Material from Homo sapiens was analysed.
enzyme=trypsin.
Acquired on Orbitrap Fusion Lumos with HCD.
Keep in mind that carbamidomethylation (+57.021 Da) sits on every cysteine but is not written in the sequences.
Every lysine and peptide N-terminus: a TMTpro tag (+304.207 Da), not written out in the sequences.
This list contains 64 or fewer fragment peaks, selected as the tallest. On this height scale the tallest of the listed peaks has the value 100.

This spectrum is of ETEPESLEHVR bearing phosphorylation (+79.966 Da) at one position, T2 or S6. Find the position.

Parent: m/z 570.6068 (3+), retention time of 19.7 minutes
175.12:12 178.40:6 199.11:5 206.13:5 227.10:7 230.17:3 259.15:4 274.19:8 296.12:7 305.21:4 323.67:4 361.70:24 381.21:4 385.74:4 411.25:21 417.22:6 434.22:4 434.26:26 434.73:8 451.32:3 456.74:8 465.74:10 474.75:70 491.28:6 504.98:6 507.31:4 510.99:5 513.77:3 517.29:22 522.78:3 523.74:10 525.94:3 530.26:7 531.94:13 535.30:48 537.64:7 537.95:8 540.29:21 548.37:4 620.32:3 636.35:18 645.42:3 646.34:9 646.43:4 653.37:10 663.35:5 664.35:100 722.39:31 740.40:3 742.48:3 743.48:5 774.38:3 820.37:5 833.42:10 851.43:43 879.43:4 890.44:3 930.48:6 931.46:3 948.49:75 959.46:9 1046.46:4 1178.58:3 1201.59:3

The evidence from y8²⁺ at 523.74, b2 at 535.30 and b3 at 664.35 fits S6 and not T2. ETEPES[Phospho]LEHVR, modified at S6.

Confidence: 0.99
Ion assignments: y1 175.12 | y2 274.19 | y3 411.25 | y3²⁺ 206.13 | y4 540.29 | y5 653.37 | y6 820.37 | y8 1046.46 | y8²⁺ 523.74 | b1 434.26 | b2 535.30 | b3 664.35 | b5 890.44 | y6-H3PO4 722.39 | y6-H3PO4²⁺ 361.70 | y7-H3PO4 851.43 | y8-H3PO4 948.49 | y8-H3PO4²⁺ 474.75 | y10-H3PO4 1178.58 | b2-H2O 517.29 | b3-H2O 646.34 | b6-H3PO4 959.46 | b8-H3PO4 1201.59 | a2 507.31 | a3 636.35 | precursor-H3PO4³⁺ 537.95 | EP-CO internal 199.11 | EP internal 227.10 | whole tag 305.21